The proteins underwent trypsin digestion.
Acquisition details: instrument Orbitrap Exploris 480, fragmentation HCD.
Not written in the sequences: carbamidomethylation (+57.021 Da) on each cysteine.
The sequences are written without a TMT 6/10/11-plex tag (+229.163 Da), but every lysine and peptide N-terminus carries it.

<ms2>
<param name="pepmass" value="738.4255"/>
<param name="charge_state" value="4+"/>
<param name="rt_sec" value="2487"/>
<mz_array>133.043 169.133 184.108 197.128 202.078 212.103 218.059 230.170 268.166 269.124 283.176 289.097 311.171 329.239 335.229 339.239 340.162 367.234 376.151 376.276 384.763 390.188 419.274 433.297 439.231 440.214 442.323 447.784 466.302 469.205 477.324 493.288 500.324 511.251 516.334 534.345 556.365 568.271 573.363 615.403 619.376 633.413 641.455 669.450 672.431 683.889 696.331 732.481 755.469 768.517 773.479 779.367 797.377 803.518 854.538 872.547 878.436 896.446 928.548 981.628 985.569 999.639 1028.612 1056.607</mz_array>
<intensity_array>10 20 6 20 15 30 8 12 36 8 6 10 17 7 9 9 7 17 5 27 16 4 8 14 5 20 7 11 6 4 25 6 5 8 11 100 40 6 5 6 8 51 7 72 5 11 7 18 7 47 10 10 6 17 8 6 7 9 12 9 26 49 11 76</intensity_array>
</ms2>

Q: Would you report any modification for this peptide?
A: None to report.

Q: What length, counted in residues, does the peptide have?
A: The peptide has 25 residues.

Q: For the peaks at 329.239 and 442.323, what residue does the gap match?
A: The residue mass of leucine or isoleucine (L/I) is 113.084, which matches the gap of 113.084.

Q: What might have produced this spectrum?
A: VLNIVCGAPNVEAGQTVPVAVVGTK (99%)

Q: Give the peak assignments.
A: Imm-C(cam) 133.043, VP-CO internal 169.133, PN-CO internal 184.108, VP internal 197.128, PN internal 212.103, CG internal 218.059, cleaved tag 230.170, PVA internal 268.166, CGA internal 289.097, PNV internal 311.171, b1 329.239, GAPN internal 340.162, VPVA internal 367.234, y1 376.276, PNVE internal 440.214, b2 442.323, PVAVV internal 466.302, y2 477.324, y8++ 500.324, PNVEA internal 511.251, y3-H2O 516.334, y3 534.345, b3 556.365, PNVEAG internal 568.271, y4-H2O 615.403, y4 633.413, a4 641.455, b4 669.450, y5 732.481, b5 768.517, y6 803.518, b6 928.548, y8-H2O 981.628, b7 985.569, y8 999.639, a8 1028.612, b8 1056.607
Looks chimeric with: VMLVTVPYDGTSTWGK [z=3] - y2 433.297, b3 573.363, y3 619.376, b4 672.431, b5 773.479, b6 872.547